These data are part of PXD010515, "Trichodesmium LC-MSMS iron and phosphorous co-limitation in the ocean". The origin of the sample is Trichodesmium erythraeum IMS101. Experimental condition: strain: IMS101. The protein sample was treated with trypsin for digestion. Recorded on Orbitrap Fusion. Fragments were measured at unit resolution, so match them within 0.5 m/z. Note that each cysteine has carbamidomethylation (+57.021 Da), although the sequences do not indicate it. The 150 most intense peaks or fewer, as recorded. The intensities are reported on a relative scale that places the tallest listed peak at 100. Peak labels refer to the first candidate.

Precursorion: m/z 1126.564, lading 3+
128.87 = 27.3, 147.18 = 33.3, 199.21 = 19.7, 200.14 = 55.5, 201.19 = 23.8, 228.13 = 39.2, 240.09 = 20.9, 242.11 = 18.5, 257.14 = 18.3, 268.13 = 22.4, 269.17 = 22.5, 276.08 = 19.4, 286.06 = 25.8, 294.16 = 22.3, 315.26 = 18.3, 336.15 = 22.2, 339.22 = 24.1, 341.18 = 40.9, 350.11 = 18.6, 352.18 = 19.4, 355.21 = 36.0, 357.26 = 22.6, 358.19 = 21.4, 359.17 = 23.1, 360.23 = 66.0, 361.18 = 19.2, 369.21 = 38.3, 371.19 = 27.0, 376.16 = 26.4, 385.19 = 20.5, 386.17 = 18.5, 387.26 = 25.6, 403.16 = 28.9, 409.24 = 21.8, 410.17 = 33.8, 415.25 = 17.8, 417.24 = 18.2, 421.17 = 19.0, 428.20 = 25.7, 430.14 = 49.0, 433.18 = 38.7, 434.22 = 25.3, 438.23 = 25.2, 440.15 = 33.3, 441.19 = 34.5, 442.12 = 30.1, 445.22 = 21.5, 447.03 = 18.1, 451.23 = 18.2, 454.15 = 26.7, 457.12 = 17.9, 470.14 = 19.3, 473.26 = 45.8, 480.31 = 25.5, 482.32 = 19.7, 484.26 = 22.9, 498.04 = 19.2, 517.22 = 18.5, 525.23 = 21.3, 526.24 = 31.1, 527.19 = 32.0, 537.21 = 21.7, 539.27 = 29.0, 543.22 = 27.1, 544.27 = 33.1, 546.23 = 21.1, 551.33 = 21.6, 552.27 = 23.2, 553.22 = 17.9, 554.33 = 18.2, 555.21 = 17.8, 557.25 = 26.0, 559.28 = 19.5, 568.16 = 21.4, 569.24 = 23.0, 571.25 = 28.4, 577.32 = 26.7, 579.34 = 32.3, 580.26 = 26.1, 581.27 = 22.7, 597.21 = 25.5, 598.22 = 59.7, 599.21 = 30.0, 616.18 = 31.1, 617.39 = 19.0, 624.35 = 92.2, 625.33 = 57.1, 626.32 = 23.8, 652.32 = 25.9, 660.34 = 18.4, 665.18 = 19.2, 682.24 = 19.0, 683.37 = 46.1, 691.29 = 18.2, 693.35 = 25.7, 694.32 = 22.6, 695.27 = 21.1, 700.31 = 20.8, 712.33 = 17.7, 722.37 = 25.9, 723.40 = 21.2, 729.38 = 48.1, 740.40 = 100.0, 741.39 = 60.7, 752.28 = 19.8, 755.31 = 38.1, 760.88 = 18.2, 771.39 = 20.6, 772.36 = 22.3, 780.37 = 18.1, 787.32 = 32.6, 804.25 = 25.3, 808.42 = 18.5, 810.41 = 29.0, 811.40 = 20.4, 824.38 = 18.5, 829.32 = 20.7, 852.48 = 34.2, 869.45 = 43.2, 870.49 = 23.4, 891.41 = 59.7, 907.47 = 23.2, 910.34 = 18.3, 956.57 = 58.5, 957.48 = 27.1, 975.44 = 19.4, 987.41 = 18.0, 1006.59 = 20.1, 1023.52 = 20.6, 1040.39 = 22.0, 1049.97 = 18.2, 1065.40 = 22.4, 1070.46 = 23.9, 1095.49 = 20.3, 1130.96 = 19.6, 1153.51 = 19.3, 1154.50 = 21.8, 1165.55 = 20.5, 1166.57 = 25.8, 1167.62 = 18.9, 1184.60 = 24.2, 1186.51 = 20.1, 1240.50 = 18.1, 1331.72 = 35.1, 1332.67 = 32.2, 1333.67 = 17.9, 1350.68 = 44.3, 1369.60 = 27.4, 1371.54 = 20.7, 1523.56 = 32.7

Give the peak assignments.
147.18 y1 +K, 360.23 y3 +NV, 473.26 y4 +L, 683.37 y6 +PL, 740.40 y7 +G, 869.45 y8 +E, 956.57 y9 +S, 1184.60 y11 +DL, 1331.72 y12 +F, 359.17 b3 +TEQ, 430.14 b4 +A, 517.22 b5 +S, 616.18 b6 +V, 729.38 b7 +I, 228.13 y2-H2O, 722.37 y7-H2O, 1166.57 y11-H2O, 598.22 b6-H2O, 712.33 b7-NH3, 1153.51 b11-NH3, 361.18 y3+i, 741.39 y7+i, 870.49 y8+i, 957.48 y9+i, 1332.67 y12+i

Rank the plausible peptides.
TEQASVIQEAIEQEAQQYFDLSEGPLLNVK (0.99)

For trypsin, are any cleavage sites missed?
It has none.

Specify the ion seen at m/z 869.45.
At m/z 869.45: y8, corresponding to the last 8 residues (EGPLLNVK), charge 1+.